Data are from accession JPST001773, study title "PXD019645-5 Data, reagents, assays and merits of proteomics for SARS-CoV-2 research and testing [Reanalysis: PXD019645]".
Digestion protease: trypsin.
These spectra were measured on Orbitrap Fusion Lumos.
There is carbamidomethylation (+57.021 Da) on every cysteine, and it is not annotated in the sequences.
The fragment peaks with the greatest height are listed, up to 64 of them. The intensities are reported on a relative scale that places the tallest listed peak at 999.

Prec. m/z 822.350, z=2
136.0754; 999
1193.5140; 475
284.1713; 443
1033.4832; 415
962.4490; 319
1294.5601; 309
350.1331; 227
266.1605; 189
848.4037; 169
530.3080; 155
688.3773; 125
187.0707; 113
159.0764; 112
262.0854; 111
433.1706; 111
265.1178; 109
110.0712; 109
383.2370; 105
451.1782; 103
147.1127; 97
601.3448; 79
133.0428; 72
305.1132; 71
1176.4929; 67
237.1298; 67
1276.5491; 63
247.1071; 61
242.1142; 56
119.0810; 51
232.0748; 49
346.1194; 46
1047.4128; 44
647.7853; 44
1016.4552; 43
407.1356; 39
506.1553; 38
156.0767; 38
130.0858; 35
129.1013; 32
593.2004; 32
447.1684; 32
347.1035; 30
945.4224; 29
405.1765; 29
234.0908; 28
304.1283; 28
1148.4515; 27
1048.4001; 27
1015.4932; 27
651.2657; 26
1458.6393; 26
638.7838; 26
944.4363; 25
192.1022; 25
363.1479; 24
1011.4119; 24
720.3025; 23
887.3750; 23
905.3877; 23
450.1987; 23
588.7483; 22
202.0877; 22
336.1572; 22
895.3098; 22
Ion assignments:
y1 +K 147.11
y2 +H 284.17
y3 +V 383.24
y4 +F 530.31
y5 +A 601.34
y6 +S 688.38
y7 +C 848.40
y8 +N 962.45
y9 +A 1033.48
y10 +C 1193.51
y11 +T 1294.56
y11++ 647.79
b2 +DA 187.07
b3 +Y 350.13
b4 +T 451.18
y1-H2O 129.10
y1-NH3 130.09
y2-H2O 266.16
y8-H2O 944.44
y8-NH3 945.42
y9-NH3 1016.46
y10-NH3 1176.49
y10-NH3++ 588.75
y11-H2O 1276.55
y11-H2O++ 638.78
y12-H2O++ 720.30
b4-H2O 433.17
b5-H2O 593.20
a2 159.08
CA internal 232.07
TC-CO internal 234.09
YT-H2O internal 247.11
TC internal 262.09
YT internal 265.12
AYT internal 336.16
CAN internal 346.12
imm H 110.07
imm C(cam) 133.04
imm Y 136.08
Top hit: DAYTCANCSAFVHK - 99%
Monoisotopic mass: 1642.6868 Da; Bonds covered: 12 of 13; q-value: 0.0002; Measured neutral mass: 1642.685 Da; Residues whose order the peaks leave open: D1-A2